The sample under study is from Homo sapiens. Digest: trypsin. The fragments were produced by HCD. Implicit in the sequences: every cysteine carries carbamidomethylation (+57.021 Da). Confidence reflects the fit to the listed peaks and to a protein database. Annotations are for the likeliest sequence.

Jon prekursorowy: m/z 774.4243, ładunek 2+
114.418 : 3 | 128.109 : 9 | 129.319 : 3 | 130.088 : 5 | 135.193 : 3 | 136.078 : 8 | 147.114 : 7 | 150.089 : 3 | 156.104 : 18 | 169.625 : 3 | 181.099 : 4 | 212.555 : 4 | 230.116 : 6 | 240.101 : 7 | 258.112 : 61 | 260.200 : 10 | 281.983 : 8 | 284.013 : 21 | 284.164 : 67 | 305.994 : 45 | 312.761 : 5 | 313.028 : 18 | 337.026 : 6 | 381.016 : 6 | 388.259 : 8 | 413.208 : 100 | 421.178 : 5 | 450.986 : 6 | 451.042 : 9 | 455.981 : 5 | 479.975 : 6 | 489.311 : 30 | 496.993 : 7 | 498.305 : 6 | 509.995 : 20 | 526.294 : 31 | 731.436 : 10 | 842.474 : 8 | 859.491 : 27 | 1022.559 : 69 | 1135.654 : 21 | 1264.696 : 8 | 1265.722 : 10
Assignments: y1+ +K at 147.114 | y2+ +L at 260.200 | y3+ +Q at 388.259 | y4+ +T at 489.311 | y6+ +EL at 731.436 | y7+ +Q at 859.491 | y8+ +Y at 1022.559 | y9+ +I at 1135.654 | y10+ +E at 1264.696 | b1+ +(ac)-L at 156.104 | b2+ +Q at 284.164 | b3+ +E at 413.208 | b4+ +I at 526.294 | y1-NH3+ at 130.088 | y7-NH3+ at 842.474 | a1+ at 128.109 | internal-TQ at 230.116 | internal-QE-H2O at 240.101 | internal-QE at 258.112 | internal-YQE at 421.178 | imm Y at 136.078
Possible sequences:
* (ac)-LQEIYQELTQLK	0.99
Elemental formula: C70H114N16O23
Matched intensity: 72%
Stretches of unproven order: E7-L8